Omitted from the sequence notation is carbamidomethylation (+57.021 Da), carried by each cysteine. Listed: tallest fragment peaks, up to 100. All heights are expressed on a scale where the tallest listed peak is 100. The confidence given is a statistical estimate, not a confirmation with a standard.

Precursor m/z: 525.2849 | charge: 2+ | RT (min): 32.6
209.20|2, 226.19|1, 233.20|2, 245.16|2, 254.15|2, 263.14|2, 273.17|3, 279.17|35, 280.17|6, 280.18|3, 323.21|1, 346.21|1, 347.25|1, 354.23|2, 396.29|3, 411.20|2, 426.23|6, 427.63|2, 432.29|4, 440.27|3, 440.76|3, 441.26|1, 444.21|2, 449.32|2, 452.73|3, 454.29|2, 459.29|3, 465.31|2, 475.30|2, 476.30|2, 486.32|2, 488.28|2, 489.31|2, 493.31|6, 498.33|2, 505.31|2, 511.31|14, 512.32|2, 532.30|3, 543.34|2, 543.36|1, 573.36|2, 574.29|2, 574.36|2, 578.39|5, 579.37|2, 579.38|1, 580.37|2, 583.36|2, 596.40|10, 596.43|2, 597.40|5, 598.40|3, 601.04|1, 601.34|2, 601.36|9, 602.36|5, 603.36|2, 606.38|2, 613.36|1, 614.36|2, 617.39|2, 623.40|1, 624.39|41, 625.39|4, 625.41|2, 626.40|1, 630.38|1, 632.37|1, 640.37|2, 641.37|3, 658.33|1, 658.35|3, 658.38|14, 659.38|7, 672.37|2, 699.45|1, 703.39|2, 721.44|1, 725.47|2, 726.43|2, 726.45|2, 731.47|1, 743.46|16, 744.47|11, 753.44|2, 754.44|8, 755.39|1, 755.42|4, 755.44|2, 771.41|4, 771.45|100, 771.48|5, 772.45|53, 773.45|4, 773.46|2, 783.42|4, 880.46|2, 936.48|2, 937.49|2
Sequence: LGPKDLFPY (65%); else LGPKDIFPY (30%)
Fragment annotation (top candidate):
279.17  y2
396.29  b4
426.23  y3
440.27  y7 2+
493.31  b5-H2O
511.31  b5
512.32  b5 isotope
596.40  a6
624.39  b6
625.39  b6 isotope
743.46  a7
754.44  b7-NH3
755.39  b7-NH3 isotope
771.45  b7

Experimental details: Species sampled: Homo sapiens. The sample: material: neural retina; clinical group: healthy (no visual impairment). Digestion: chymotrypsin. The measurements were made on timsTOF Pro 2. Fragment m/z values are accurate only to about 0.5.